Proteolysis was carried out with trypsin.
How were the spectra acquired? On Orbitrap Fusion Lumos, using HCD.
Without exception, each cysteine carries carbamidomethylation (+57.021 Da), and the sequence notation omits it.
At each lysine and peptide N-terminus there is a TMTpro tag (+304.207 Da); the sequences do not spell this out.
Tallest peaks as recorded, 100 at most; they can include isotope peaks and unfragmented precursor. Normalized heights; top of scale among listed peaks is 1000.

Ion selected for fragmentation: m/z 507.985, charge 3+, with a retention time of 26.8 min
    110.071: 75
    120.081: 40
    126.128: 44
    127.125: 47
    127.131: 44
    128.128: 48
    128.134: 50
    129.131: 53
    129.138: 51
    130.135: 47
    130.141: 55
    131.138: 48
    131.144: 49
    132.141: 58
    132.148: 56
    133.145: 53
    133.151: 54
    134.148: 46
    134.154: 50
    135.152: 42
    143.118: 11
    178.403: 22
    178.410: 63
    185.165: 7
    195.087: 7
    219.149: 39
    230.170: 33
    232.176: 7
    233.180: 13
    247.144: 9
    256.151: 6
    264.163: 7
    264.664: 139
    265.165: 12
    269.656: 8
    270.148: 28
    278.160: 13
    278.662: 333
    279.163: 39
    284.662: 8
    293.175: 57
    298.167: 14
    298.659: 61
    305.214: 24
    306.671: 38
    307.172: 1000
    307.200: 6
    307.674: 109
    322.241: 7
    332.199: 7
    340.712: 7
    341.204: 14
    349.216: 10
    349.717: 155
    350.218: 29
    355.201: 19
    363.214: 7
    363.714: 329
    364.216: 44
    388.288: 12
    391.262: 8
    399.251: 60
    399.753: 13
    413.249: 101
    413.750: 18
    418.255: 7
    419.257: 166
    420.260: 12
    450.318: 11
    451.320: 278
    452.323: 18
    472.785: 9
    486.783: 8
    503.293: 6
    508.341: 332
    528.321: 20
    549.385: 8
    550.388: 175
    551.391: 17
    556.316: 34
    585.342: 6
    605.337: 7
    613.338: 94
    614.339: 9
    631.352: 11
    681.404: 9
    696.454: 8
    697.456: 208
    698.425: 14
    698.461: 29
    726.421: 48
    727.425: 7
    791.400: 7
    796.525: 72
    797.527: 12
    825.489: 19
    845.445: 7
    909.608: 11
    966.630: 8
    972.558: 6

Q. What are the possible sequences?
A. NHGLVFVK - near certain, 99%

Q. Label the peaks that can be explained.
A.
307.17: b(3)++
278.66: b(2)++
363.71: b(4)++
451.32: y(1)
697.46: y(3)
550.39: y(2)
419.26: b(1)
307.67: b(3)++ M+1
413.25: b(5)++
613.34: b(3)
110.07: imm. H
796.53: y(4)
298.66: b(3)-NH3++
132.14: tag reporter
132.15: tag reporter
130.14: tag reporter
133.15: tag reporter
129.13: tag reporter
133.15: tag reporter
129.14: tag reporter
134.15: tag reporter
128.13: tag reporter
131.14: tag reporter
131.14: tag reporter
128.13: tag reporter
726.42: b(4)
127.13: tag reporter
130.14: tag reporter
134.15: tag reporter
364.22: b(4)++ M+1
126.13: tag reporter
127.13: tag reporter
135.15: tag reporter
120.08: imm. F
219.15: int(VF-CO)
279.16: b(2)++ M+1
556.32: b(2)
698.46: y(3) M+1
270.15: b(2)-NH3++
305.21: tag ion
528.32: a(2)
355.20: b(4)-NH3++
825.49: b(5)
452.32: y(1) M+1
413.75: b(5)++ M+1
551.39: y(2) M+1
298.17: b(3)-H2O++
698.43: a(4)
797.53: y(4) M+1
420.26: b(1) M+1
909.61: y(5)
247.14: int(VF)
614.34: b(3) M+1
966.63: y(6)
391.26: a(1)
269.66: b(2)-H2O++
486.78: b(6)++
727.43: b(4) M+1
195.09: int(HG)
972.56: b(6)
585.34: a(3)